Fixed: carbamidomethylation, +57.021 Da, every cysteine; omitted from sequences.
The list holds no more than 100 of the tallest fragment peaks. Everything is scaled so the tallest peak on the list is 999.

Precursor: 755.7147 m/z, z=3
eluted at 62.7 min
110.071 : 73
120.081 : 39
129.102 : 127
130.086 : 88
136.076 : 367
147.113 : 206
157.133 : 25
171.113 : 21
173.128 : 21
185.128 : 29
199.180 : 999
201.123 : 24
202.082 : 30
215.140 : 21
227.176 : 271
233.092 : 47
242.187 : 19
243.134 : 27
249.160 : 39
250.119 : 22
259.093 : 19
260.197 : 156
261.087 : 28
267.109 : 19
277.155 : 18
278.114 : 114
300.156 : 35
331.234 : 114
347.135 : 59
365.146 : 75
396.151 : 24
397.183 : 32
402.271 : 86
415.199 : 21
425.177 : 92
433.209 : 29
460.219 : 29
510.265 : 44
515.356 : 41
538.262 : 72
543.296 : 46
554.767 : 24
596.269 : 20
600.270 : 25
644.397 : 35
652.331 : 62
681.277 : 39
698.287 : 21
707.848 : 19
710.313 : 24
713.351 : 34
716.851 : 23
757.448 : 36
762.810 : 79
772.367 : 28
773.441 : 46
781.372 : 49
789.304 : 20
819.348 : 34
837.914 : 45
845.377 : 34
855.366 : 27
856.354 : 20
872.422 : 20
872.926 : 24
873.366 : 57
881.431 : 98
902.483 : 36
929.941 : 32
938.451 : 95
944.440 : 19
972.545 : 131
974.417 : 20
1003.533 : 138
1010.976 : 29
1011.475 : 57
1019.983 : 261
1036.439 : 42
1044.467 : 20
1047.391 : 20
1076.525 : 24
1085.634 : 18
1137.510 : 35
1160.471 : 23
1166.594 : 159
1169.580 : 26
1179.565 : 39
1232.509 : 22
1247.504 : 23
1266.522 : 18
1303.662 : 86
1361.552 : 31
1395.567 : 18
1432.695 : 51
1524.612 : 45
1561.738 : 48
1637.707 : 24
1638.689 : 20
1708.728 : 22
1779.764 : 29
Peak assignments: 147.113 = y1 | 260.197 = y2 | 331.234 = y3 | 402.271 = y4 | 515.356 = y5 | 644.397 = y6 | 773.441 = y7 | 902.483 = y8 | 1003.533 = y9 | 1166.594 = y10 | 1303.662 = y11 | 652.331 = y11 2+ | 1432.695 = y12 | 716.851 = y12 2+ | 1561.738 = y13 | 781.372 = y13 2+ | 837.914 = y14 2+ | 881.431 = y15 2+ | 938.451 = y16 2+ | 1019.983 = y17 2+ | 1076.525 = y18 2+ | 227.176 = b2 | 129.102 = y1-H2O | 130.086 = y1-NH3 | 242.187 = y2-H2O | 707.848 = y12-H2O 2+ | 772.367 = y13-H2O 2+ | 872.422 = y15-H2O 2+ | 929.941 = y16-NH3 2+ | 1010.976 = y17-H2O 2+ | 1011.475 = y17-NH3 2+ | 199.180 = a2 | 157.133 = internal LA-CO | 173.128 = internal SI-CO | 185.128 = internal LA | 201.123 = internal SI | 202.082 = internal NS | 215.140 = internal IE-CO | 243.134 = internal IE | 249.160 = internal IY-CO | 250.119 = internal YN-CO | 259.093 = internal EE | 267.109 = internal EH | 277.155 = internal IY | 278.114 = internal YN | 347.135 = internal YNS-H2O | 365.146 = internal YNS | 396.151 = internal EEH | 110.071 = immonium H | 136.076 = immonium Y | 872.926 = y15-H2O 2+ iso1
Putative peptide: LIYNSIEEHYTEEELAAIK (confident, 99%)
PTMs: none; Intensity explained: 73%

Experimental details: Peptides were generated by digestion with trypsin. Spectra were recorded on Orbitrap Exploris 480 using HCD fragmentation.